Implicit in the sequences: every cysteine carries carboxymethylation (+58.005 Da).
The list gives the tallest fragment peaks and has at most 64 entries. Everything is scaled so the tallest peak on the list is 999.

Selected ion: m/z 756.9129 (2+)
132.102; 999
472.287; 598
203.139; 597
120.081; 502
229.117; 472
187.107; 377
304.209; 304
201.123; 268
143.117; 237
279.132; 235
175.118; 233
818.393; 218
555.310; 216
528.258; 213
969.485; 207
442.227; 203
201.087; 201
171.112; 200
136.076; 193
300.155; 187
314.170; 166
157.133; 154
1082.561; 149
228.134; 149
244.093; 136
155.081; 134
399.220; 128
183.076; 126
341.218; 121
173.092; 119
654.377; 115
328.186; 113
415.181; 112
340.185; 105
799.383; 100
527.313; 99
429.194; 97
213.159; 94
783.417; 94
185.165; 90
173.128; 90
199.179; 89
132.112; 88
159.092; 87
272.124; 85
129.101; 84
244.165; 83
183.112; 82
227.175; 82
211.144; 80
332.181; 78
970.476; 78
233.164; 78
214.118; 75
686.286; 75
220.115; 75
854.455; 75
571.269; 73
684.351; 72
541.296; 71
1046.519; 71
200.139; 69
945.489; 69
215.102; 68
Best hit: GLIDGVVEADLVEAL
Match confidence: 99%
Elemental formula: C67H113N15O24
Mass error: +2.0 ppm
Bonds covered: 11 of 14
Peptide ends: one end was not made by the enzyme
Residues the ladder does not order: G1-L2, I3-D4, G5-V6
Assignments: y1 132.102, y2 203.139, a2 143.117, b6 555.310, b10 969.485, b2 171.112, int. VEA 300.155, y3-H2O 314.170, b11 1082.561, b4 399.220, b7 654.377, int. VVE 328.186, int. VEAD 415.181, a6 527.313, int. EADL 429.194, b8 783.417, int. DGV 272.124, y3 332.181, b9 854.455

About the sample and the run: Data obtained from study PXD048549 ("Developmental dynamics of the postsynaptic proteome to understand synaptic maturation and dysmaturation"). The study covers Callithrix jacchus and Mus musculus. Conditions of this sample: health: normal; time: adult; extract: postsynaptic density fraction. The sample was digested using trypsin. The fragmentation method was HCD, and the measurements were made on Q Exactive HF-X.